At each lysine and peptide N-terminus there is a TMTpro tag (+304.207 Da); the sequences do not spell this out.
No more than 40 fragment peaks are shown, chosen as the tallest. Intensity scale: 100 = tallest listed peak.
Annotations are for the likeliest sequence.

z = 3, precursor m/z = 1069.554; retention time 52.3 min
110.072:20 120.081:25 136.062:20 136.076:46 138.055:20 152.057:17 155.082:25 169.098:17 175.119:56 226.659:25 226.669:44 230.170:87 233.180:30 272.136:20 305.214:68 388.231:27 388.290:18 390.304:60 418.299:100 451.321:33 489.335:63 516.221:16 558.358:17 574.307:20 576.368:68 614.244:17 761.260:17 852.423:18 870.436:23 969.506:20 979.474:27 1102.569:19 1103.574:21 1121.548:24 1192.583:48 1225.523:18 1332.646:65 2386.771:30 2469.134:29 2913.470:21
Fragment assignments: 136.08 (imm(Y)) | 175.12 (y1) | 272.14 (y2-NH3) | 305.21 (whole tag) | 388.23 (y3) | 390.30 (a1) | 418.30 (b1) | 489.34 (b2) | 558.36 (b3-H2O) | 574.31 (y4) | 576.37 (b3) | 979.47 (y8) | 1102.57 (b8) | 1103.57 (b8 iso1) | 1121.55 (y10) | 1192.58 (y11) | 1332.65 (y13-CH4SO)
Interpretation: IASPEGQDYLKGM(+15.99)AAAGNYAWVNR
Probability: 90%
Mods: oxidation on M13
Formula: C130[13C]14H222N34[15N]4O42S
Monoisotopic mass: 3205.6476 Da
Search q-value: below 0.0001
From protein: RNA-splicing ligase RtcB homolog (RTCB, Q9Y3I0)
Residues: 298-321
Observed mass: 3205.640 Da
Residues whose order the peaks leave open: P4-D8, Y9-M13, G17-A20, V22-N23

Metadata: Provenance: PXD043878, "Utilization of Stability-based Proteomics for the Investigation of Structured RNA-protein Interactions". The sample comes from Homo sapiens. Conditions of this sample: strain: LNCaP; material: nuclear lysate. The protein sample was treated with trypsin for digestion. Acquisition details: instrument Orbitrap Exploris 480, fragmentation HCD.